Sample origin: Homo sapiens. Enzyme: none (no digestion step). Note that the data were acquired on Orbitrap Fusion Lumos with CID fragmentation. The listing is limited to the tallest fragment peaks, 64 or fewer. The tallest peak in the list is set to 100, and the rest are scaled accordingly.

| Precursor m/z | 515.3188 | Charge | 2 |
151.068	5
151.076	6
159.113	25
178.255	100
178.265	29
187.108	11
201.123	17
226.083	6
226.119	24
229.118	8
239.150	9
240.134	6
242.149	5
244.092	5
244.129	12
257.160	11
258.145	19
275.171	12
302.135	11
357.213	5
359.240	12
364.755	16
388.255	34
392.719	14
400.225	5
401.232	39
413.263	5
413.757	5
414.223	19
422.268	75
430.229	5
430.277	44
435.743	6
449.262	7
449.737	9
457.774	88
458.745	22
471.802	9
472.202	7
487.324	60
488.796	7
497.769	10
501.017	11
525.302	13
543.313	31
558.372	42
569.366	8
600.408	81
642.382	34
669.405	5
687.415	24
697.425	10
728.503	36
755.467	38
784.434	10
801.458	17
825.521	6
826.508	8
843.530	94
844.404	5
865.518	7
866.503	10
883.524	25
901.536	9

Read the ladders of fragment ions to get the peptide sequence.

The 2+ precursor at m/z 515.3188 corresponds to a neutral mass of 1028.623 Da.

y series, C-terminal end first, starting from the mass of water plus a proton (19.018):
y2 275.171: +256.153 = a gap that could be K + Q
y3 388.255: +113.084 = L/I
y4 487.324: +99.069 = V
y5 600.408: +113.084 = L/I
y6 728.503: +128.095 = K
y7 843.530: +115.027 = D
Remaining mass between the last y ion and MH+: 186.10 = a gap that could be S + V

b fragments, read from the N-terminus, starting with one proton (1.007):
b2 187.108: +186.101 = a gap that could be S + V
b3 302.135: +115.027 = D
b4 430.229: +128.094 = K
b5 543.313: +113.084 = L/I
b6 642.382: +99.069 = V
b7 755.467: +113.085 = L/I
b8 883.524: +128.057 = Q
Step from the final b ion to the whole peptide (MH+ - H2O): 128.10 = K

That gives {186.101}DKLVLQK; these steps do not settle the rest. Each L may be isoleucine.

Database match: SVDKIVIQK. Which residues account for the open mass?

Gap 186.101 -> SV (186.100)
Its calculated mass is 1028.623 Da, and the precursor gives 1028.623.

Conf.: 99%
Peak annotations: 159.113: a2, 187.108: b2, 242.149: internal-IQ, 244.129: internal-DK, 257.160: y2-H2O, 258.145: y2-NH3, 275.171: y2, 302.135: b3, 357.213: internal-DKI, 364.755: y6++, 388.255: y3, 413.263: y7-H2O++, 413.757: y7-NH3++, 422.268: y7++, 430.229: b4, 471.802: y8++, 487.324: y4, 525.302: b5-H2O, 543.313: b5, 600.408: y5, 642.382: b6, 728.503: y6, 755.467: b7, 825.521: y7-H2O, 826.508: y7-NH3, 843.530: y7, 865.518: b8-H2O, 866.503: b8-NH3, 883.524: b8